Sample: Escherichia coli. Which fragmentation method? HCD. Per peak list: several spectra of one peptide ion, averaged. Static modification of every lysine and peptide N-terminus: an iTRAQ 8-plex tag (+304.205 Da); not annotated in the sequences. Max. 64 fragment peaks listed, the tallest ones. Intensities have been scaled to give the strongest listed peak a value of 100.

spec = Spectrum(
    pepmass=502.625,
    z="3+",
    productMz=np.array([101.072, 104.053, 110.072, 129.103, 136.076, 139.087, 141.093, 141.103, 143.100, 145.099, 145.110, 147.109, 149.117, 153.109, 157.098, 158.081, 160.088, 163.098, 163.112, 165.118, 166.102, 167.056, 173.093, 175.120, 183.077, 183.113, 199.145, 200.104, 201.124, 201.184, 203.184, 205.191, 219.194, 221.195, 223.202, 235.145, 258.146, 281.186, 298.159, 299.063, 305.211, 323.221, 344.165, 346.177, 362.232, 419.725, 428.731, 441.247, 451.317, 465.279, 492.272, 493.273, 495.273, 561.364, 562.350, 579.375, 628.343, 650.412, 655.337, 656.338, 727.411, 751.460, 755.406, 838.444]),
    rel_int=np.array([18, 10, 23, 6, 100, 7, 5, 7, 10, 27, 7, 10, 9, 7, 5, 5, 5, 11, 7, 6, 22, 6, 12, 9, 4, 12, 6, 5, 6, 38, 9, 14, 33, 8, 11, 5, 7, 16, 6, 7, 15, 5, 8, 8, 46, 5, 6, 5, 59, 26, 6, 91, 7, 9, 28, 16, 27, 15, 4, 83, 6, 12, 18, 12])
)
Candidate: GMYVTAQK
Confidence: near certain, 99%
Modified residues: only the fixed ones | Elemental formula: C53[13C]14H112N16[15N]2O18S | Theoretical neutral mass: 1504.8533 Da | Share of listed intensity explained: 63% | Bonds covered: 7 of 7 | Source protein: Glutamate/gamma-aminobutyrate antiporter (gadC, P63235) | Protein positions: 315-322 | Taxon: Escherichia coli | Order taken from the database: none
Ions assigned:
imm. Y: 136.076
b2: 493.273
b3: 656.338
y1: 451.317
b1: 362.232
y2-NH3: 562.350
a3: 628.343
int(TA-CO): 145.099
a2: 465.279
b4: 755.406
imm. Q: 101.072
y2: 579.375
cleaved tag: 305.211
y3: 650.412
y4: 751.460
b5-H2O: 838.444
int(VT-H2O): 183.113
int(TA): 173.093
imm. M: 104.053
y2-H2O: 561.364
int(VT): 201.124
a4: 727.411
int(AQ): 200.104